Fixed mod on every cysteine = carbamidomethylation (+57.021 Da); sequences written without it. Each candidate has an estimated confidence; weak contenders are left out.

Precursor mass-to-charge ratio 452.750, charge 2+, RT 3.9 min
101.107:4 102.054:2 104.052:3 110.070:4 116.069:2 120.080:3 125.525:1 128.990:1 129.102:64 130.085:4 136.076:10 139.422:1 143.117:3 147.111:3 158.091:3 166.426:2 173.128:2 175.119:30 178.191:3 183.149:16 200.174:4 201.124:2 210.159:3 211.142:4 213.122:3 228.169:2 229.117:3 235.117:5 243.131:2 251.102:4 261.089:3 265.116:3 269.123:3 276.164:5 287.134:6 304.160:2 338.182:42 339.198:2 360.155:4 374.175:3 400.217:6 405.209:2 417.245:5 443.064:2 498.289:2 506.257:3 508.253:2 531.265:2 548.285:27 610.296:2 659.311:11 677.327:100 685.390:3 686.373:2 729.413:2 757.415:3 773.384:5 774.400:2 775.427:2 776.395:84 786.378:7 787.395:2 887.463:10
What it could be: {"KVEMLER": 0.99}
Mods: none
Elemental formula: C38H69N11O12S
Share of listed intensity explained: 56%
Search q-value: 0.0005
Precursor neutral mass: 903.485 Da
Identified fragments:
m/z 101.107: a1
m/z 102.054: imm E
m/z 104.052: imm M
m/z 158.091: y1-NH3
m/z 175.119: y1
m/z 200.174: a2
m/z 201.124: int(VE-CO)
m/z 210.159: b2-H2O
m/z 211.142: b2-NH3
m/z 228.169: b2
m/z 229.117: int(VE)
m/z 243.131: int(LE)
m/z 261.089: int(EM)
m/z 287.134: y2-NH3
m/z 304.160: y2
m/z 339.198: b3-H2O
m/z 374.175: int(EML)
m/z 400.217: y3-NH3
m/z 417.245: y3
m/z 548.285: y4
m/z 659.311: y5-H2O
m/z 677.327: y5
m/z 776.395: y6

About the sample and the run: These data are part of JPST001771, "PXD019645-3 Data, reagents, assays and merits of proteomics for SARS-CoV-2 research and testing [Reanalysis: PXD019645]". Sample details: material: cells. The enzyme used for digestion was trypsin. Note that the instrument was Orbitrap Fusion Lumos.